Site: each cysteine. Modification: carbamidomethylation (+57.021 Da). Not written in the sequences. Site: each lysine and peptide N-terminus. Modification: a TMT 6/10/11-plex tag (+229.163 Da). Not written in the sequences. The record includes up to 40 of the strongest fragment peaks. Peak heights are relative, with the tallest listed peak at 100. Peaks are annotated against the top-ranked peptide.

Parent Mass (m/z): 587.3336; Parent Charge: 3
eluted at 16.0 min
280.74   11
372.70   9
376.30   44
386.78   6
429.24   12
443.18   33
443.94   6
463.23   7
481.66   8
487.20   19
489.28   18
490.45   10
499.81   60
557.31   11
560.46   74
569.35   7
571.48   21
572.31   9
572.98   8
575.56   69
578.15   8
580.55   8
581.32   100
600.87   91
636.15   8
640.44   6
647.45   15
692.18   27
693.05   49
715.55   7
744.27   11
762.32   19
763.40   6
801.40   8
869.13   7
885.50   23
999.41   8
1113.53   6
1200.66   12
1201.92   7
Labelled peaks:
y3++: 280.74
y1: 376.30
b6++: 386.78
y6-H2O++: 429.24
b7++: 443.18
y2: 463.23
b8++: 499.81
b9++: 557.31
y3: 560.46
b4-NH3: 569.35
precursor-H2O+++: 581.32
b10++: 600.87
b11-H2O++: 640.44
y4: 647.45
b12++: 693.05
y5: 762.32
y5 isotope: 763.40
b7: 885.50
b9: 1113.53
b10: 1200.66
Likeliest peptide: TPTGEGLLDSPSK 99%
PTMs: only the fixed ones
Calculated monoisotopic mass: 1758.9769 Da
Bond coverage: 7 of 12
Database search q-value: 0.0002
Protein match: Supervillin (SVIL, O95425)
Organism: Homo sapiens
Precursor neutral mass: 1758.979 Da
Order taken from the database: T1-G6

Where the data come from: Organism: Homo sapiens. Conditions of this sample: material: cell line lysate. Proteins were digested with trypsin. Run on Orbitrap Fusion, fragmented with CID. Expect fragment mass errors of up to 0.5 m/z.